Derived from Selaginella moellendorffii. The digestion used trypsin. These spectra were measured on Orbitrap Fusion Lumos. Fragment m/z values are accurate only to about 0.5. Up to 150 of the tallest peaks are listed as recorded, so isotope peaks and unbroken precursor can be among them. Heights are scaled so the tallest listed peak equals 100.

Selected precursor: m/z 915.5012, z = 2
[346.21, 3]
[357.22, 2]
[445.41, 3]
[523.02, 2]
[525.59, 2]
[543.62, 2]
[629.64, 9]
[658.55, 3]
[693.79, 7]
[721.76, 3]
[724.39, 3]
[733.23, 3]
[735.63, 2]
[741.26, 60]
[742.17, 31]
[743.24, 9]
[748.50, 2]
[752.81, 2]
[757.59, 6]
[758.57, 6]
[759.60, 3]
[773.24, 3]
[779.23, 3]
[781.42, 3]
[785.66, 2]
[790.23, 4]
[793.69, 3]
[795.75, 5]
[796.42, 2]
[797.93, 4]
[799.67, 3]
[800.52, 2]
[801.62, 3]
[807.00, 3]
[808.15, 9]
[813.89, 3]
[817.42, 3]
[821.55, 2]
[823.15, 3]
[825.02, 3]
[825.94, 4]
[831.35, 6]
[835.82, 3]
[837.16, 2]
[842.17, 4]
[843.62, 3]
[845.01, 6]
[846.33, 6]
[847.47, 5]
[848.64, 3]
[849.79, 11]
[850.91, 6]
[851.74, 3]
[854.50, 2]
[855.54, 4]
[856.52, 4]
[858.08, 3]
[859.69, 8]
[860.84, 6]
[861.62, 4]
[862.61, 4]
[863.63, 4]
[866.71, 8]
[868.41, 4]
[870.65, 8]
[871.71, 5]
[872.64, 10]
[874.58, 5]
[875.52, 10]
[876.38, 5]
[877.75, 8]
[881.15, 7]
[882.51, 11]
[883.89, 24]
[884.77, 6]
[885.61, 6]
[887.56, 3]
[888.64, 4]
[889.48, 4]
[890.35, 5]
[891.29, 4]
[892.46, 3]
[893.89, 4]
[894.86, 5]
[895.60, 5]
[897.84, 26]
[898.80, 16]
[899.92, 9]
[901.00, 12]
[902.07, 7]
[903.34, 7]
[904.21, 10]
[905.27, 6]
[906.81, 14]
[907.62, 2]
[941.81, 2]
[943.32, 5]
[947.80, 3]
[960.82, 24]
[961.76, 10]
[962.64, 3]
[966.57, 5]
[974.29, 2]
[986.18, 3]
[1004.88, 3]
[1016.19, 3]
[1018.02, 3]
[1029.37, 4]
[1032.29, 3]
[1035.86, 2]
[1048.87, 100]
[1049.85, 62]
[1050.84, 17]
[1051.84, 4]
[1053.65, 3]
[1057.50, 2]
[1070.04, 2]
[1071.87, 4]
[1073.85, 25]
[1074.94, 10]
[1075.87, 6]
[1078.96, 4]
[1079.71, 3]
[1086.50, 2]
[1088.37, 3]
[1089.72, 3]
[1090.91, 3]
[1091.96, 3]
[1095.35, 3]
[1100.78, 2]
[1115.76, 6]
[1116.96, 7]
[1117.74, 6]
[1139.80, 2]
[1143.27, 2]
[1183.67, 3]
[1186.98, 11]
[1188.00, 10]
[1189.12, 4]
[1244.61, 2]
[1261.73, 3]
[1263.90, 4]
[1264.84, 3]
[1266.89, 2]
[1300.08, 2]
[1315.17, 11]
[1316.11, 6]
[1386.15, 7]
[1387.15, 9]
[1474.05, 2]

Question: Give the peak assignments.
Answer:
* 445.41 = b4
* 525.59 = y5-NH3
* 629.64 = y6
* 757.59 = b7
* 859.69 = y8
* 860.84 = y8 isotope
* 870.65 = b8
* 871.71 = b8 isotope
* 906.81 = parent-H2O 2+
* 960.82 = y9
* 961.76 = y9 isotope
* 1073.85 = y10
* 1074.94 = y10 isotope
* 1186.98 = y11
* 1315.17 = y12
* 1316.11 = y12 isotope
* 1474.05 = b14

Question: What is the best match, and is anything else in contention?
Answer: SEEVAQLITTESGKPIK
Conf.: 0.99

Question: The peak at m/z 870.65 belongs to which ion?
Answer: For m/z 870.65, the assignment is b8: the first 8 residues (SEEVAQLI), charge 1+.